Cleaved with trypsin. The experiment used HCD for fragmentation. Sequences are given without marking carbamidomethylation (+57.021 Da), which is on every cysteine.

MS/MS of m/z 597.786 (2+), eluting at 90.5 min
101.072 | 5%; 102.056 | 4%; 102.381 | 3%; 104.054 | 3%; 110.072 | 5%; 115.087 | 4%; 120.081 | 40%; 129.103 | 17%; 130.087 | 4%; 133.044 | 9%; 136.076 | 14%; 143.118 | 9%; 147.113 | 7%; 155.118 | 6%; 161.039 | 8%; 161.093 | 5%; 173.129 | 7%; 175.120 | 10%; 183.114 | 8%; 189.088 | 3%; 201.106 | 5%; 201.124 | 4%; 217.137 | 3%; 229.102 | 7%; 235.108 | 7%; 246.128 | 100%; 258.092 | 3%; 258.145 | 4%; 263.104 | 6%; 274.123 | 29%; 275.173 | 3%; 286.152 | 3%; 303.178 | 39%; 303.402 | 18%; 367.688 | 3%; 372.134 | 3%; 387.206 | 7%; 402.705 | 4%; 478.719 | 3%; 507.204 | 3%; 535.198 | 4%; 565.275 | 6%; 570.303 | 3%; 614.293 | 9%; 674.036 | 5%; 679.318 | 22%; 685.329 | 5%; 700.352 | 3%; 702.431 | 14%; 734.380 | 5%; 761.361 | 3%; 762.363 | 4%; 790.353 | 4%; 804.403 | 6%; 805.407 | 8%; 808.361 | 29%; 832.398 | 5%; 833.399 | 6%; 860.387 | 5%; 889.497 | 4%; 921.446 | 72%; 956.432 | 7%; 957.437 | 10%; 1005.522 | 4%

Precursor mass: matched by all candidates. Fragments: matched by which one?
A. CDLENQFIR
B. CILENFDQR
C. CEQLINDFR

(B)
Matched b and y ions: 1 for A, 8 for B and 1 for C.

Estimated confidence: confident, 99%
Peak annotations: a2 246.128, y7 921.446, imm F 120.081, y2 303.178, b2 274.123, y6 808.361, y5 679.318, y1 175.120, a1 133.044, int. FD-CO 235.108, b3 387.206, y4 565.275, int. FD 263.104, imm Q 101.072, imm E 102.056, y6-H2O 790.353, y2-NH3 286.152